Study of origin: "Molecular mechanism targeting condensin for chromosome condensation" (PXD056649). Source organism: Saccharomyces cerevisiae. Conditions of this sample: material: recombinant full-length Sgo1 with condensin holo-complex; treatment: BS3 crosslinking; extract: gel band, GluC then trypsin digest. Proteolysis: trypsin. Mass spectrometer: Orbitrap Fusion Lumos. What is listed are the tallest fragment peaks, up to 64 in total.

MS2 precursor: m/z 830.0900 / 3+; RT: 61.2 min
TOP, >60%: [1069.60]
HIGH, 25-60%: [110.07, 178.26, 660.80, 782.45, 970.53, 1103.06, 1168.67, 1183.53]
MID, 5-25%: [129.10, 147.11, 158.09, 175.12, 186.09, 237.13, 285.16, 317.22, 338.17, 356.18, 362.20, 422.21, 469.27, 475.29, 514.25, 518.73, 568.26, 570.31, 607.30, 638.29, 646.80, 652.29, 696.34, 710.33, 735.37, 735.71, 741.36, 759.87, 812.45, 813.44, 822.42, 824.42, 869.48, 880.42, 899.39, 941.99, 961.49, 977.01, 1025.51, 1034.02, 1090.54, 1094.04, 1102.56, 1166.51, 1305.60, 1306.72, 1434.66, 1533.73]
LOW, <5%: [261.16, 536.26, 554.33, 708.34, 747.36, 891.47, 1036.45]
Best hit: NAVHNATTATSDHVVTSPNPLSVR (almost certain)
PTMs: none
Matched intensity: 66%
Backbone bonds with an ion: 14 of 23
Protein match: Protein CAF130 (CAF130, P53280)
Organism: Saccharomyces cerevisiae
Measured neutral mass: 2487.248 Da
Ions assigned: y10 at 1069.60, y9 at 970.53, imm. H at 110.07, y7 at 782.45, y11 at 1168.67, y21++ M+1 at 1103.06, b13++ at 660.80, b12 at 1183.53, y8 at 869.48, y20++ at 1034.02, y21++ at 1102.56, b2 at 186.09, b4 at 422.21, y21+++ M+1 at 735.71, b14++ at 710.33, y1 at 175.12, b3 at 285.16, precursor-NH3+++ at 824.42, y19++ at 977.01, a2 at 158.09, b15++ at 759.87, b13-NH3++ at 652.29, b12-NH3 at 1166.51, y21+++ at 735.37, y21-NH3++ at 1094.04, b6 at 607.30, internal VH at 237.13, y20-NH3++ at 1025.51, b9 at 880.42, b5 at 536.26, y5-NH3 at 554.33, b7 at 708.34